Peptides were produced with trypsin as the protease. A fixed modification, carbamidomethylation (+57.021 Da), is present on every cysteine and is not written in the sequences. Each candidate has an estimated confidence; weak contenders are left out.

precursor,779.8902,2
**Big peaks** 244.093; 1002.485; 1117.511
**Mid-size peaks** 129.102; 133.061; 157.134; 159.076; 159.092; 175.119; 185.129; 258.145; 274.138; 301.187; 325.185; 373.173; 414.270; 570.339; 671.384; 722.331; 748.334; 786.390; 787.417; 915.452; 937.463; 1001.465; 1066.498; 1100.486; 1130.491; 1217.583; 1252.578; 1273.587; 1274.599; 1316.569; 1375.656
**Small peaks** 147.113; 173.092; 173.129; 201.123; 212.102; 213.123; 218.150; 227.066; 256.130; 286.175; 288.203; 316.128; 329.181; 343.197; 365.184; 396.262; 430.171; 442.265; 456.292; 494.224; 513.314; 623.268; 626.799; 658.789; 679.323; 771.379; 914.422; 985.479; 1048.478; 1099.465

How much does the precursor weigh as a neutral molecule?
1557.766 Da. Working: subtract the proton mass 1.00728 from the m/z, then multiply by 2.

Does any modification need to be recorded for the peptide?
Yes, this peptide carries deamidation on N9.

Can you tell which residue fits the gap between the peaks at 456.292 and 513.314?
A gap of 57.022 fits glycine (G), residue mass 57.021.

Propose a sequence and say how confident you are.
1. LATGVDSEN[Deamidated]TGGPAIR: almost certain, 98%

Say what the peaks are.
y1+ 175.119
y2+ 288.203
y4+ 456.292
y5+ 513.314
y6+ 570.339
y7+ 671.384
y9+ 915.452
y10+ 1002.485
y11+ 1117.511
b2+ 185.129
b3+ 286.175
b4+ 343.197
b5+ 442.265
y11-NH3+ 1100.486
b4-H2O+ 325.185
a2+ 157.134
a5+ 414.270
p-NH3++ 771.379
internal GGP 212.102
internal TGV 258.145
internal ATGV 329.181
internal TGVD 373.173

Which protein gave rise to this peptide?
D-xylose 1-dehydrogenase (NADP(+), D-xylono-1,5-lactone-forming) (SMACR_02411, A0A8S8ZI70), residues 263 to 278.

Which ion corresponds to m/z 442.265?
It is b5+ at m/z 442.265: the first 5 residues (LATGV), charge 1+.

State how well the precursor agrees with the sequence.
Since the calculated m/z is 779.8890, the error works out to +1.5 ppm.

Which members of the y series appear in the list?
y1, y2, y4, y5, y6, y7, y9, y10 and y11.